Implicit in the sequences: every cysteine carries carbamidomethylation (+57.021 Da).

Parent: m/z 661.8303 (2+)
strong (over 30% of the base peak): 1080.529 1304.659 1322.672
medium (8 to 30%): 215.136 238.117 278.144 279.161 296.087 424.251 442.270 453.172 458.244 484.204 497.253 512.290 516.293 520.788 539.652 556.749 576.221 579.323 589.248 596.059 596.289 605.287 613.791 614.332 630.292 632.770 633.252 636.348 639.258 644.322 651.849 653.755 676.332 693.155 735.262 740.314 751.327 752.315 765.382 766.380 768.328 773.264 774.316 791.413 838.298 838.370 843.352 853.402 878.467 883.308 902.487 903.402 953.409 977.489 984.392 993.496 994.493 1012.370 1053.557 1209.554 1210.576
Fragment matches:
- 442.270: y4
- 579.323: y5
- 636.348: y6
- 765.382: y7
- 878.467: y8
- 993.496: y9
- 497.253: y9(2+)
- 1080.529: y10
- 1209.554: y11
- 605.287: y11(2+)
- 424.251: y4-18
- 596.289: y11-18(2+)
- 215.136: a2
- 994.493: y9 iso1
Best hit: IESDLEGHPTPK
P(correct): 99%
Other candidates: n/a
Molecular formula: C57H91N15O21
Calculated mass: 1321.6514 Da
Error: -4.0 ppm
Backbone bonds with an ion: 8 of 11
Protein match: transketolase (LOC113069162, A0A6P6MN50)
Measured neutral mass: 1321.646 Da
Residues the ladder does not order: P9-K12

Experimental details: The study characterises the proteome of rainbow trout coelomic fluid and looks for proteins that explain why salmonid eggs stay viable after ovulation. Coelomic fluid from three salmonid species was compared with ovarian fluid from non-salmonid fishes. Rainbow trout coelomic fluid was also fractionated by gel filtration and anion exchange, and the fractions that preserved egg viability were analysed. The protease used was trypsin. Measurements were performed with timsTOF Pro as the instrument.